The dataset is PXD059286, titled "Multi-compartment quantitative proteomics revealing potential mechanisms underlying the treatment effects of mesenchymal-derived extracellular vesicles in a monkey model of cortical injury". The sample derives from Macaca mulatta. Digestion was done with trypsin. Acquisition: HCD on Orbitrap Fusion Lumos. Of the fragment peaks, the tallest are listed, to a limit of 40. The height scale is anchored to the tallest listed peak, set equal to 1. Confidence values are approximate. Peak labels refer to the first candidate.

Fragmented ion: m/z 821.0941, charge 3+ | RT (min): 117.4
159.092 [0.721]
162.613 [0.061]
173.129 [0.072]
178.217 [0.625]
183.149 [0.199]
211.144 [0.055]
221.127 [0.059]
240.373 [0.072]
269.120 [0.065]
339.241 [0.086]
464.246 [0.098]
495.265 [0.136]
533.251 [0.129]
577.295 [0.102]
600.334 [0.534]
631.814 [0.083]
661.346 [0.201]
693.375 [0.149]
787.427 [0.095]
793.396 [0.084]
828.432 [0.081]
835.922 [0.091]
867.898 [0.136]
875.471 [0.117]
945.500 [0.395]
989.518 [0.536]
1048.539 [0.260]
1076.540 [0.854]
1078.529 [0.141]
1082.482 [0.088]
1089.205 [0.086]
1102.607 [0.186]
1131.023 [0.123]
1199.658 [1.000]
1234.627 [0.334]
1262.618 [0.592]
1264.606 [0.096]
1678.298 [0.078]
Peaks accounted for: y10 at 1199.66; b9 at 1076.54; W immonium at 159.09; b10 at 1262.62; y8 at 989.52; y10^2 at 600.33; b8 at 945.50; a10 at 1234.63; a9 at 1048.54; y5 at 661.35; int(PL-28) at 183.15; y9 at 1102.61; y11^2 at 693.38; y8^2 at 495.27; y4 at 533.25; y7 at 875.47; b4 at 577.30; b8-18^2 at 464.25; b6 at 787.43; b14-17^2 at 835.92; b10^2 at 631.81; int(PL) at 211.14
Shortlist:
#1 RFIC[Carbamidomethyl]PLTGMWPINTLKC[Carbamidomethyl]TPR	0.99
Formula: C110H177N31O27S3
Calculated monoisotopic mass: 2460.2592 Da
Error: +0.5 ppm
Explained intensity: 78%
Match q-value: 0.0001
Measured neutral mass: 2460.260 Da
Stretches of unproven order: R1-C4, P5-L6, T7-G8, T14-L15, C17-R20